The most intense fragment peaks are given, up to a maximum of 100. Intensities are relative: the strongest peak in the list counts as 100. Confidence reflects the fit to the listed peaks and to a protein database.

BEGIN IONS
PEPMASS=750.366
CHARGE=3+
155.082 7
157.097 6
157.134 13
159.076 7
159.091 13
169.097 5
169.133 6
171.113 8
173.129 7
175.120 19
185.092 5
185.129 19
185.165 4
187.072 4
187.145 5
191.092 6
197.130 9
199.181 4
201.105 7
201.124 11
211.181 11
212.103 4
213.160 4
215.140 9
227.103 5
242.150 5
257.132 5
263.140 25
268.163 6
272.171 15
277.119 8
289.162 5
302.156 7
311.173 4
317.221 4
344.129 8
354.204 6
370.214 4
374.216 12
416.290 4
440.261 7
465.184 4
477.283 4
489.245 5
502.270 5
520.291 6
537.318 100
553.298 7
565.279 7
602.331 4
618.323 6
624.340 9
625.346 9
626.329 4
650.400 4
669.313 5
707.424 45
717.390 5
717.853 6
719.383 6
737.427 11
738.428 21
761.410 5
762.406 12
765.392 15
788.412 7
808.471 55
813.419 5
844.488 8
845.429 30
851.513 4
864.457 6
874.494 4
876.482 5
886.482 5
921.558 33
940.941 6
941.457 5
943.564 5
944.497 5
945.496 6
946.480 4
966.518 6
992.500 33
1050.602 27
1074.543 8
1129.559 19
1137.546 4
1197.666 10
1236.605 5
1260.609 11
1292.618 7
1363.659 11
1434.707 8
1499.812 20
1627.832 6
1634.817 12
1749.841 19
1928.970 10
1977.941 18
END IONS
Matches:
1) LASPMDTVAAYHFGWIDAAGR | 0.99
Modified residues: none; Intensity explained: 27%; Backbone bonds with an ion: 16 of 20; Organism: Streptomyces rimosus; Precursor neutral mass: 2248.076 Da
Fragment annotation: a(2) 157.134, imm. W 159.091, y(1) 175.120, b(2) 185.129, VAA internal 242.150, PMD internal 344.129, y(4) 374.216, y(5) 489.245, y(10)++ 565.279, y(6) 602.331, y(13)++ 717.853, y(7) 788.412, y(8) 845.429, y(17)++ 940.941, y(9) 992.500, y(10) 1129.559, y(11) 1292.618, y(12) 1363.659, y(13) 1434.707, y(15) 1634.817, y(16) 1749.841, y(18) 1977.941

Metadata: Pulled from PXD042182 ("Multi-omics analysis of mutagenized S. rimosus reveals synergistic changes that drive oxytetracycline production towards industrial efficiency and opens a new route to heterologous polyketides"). Source organism: Streptomyces rimosus subsp. rimosus. Multi-omics comparison of wild-type Streptomyces rimosus with a classical-mutagenesis oxytetracycline hyperproducer, and a derivative in which the oxytetracycline cluster was deleted, grown in mannitol minimal medium. Label-free proteomes were taken during the oxytetracycline production phase (24 h) in biological triplicates. The runs here are MaxQuant peak-list partitions that each contain spectra from all samples. The protease used was trypsin. Instrument: Q Exactive HF. Fragments with a clear isotope pattern were recalculated as singly charged ions.